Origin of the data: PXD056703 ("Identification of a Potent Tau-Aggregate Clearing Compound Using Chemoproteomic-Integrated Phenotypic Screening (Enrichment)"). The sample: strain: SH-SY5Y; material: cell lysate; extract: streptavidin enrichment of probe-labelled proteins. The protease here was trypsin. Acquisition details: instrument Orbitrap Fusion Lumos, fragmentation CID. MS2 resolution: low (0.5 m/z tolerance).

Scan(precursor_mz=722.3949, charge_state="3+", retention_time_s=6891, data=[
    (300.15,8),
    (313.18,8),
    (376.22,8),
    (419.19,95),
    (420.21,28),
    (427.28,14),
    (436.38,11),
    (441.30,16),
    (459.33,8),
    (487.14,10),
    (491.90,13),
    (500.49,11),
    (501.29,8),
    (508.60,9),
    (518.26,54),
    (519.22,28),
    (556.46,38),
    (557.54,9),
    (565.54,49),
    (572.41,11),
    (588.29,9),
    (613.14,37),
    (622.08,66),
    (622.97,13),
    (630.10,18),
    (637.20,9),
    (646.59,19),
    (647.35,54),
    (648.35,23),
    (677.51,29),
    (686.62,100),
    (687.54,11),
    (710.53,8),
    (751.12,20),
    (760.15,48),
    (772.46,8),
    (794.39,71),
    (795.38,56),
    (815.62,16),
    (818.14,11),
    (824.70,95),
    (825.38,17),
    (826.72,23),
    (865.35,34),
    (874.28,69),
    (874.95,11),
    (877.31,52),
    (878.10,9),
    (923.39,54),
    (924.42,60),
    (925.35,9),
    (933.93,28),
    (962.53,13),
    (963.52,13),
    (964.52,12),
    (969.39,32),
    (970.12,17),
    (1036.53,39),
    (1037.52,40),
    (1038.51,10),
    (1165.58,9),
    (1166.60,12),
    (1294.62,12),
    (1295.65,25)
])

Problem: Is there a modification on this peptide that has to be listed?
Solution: Yes. The peptide carries the following: a TMT 6/10/11-plex tag on K6.

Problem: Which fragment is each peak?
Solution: y3 419.19, y4 518.26, y5 647.35, y6 794.39, y7 923.39, y8 1036.53, y9 1165.58, y10 1294.62, y11++ 826.72, y12++ 877.31, y13++ 933.93, y14++ 969.39, y14+++ 646.59, b3 300.15, b6++ 436.38, b8++ 565.54, b9++ 622.08, b10++ 686.62, b11++ 760.15, b12++ 824.70, b13++ 874.28, b8-H2O++ 556.46, b10-H2O++ 677.51, b11-H2O++ 751.12, b12-H2O++ 815.62, y3 M+1 420.21, y5 M+1 648.35

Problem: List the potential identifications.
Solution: VEALTK[+229.1629]EELEFEVPFR (confidence 0.99)

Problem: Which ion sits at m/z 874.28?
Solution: Identity of m/z 874.28: b13++ - the first 13 residues (VEALTKEELEFEV), charge 2+.

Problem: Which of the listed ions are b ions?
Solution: b3, b6, b8, b9, b10, b11, b12 and b13.